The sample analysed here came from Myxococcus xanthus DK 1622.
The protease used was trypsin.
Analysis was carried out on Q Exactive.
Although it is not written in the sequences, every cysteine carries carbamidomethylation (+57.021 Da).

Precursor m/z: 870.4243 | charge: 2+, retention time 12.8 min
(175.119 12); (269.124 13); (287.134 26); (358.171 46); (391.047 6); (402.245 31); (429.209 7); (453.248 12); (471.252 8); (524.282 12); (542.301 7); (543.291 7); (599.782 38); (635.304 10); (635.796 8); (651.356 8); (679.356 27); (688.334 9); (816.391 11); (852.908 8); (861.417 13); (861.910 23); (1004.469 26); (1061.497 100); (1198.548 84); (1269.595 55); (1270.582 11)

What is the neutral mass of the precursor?
A neutral mass of 1738.834 Da follows from (m/z − 1.00728) × 2.

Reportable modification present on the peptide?
None to report.

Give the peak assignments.
y1 +R = 175.119 | y3 +QV = 402.245 | y6 +GND = 688.334 | y8 +GA = 816.391 | y10 +ST = 1004.469 | y11 +G = 1061.497 | y12 +H = 1198.548 | y12++ = 599.782 | y13 +A = 1269.595 | y13++ = 635.304 | b3 +GTQ = 287.134 | b4 +A = 358.171 | b5 +L = 471.252 | b6 +A = 542.301 | b7 +H = 679.356 | b3-H2O = 269.124 | b5-H2O = 453.248 | b6-H2O = 524.282 | a7 = 651.356 | p-H2O++ = 861.417 | p-NH3++ = 861.910

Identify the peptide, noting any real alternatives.
GTQALAHGSTGAGNDQVR
Reliability: 99%

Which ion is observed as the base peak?
The ion y11 gives the peak at m/z 1061.497; it corresponds to the last 11 residues (GSTGAGNDQVR), charge 1+.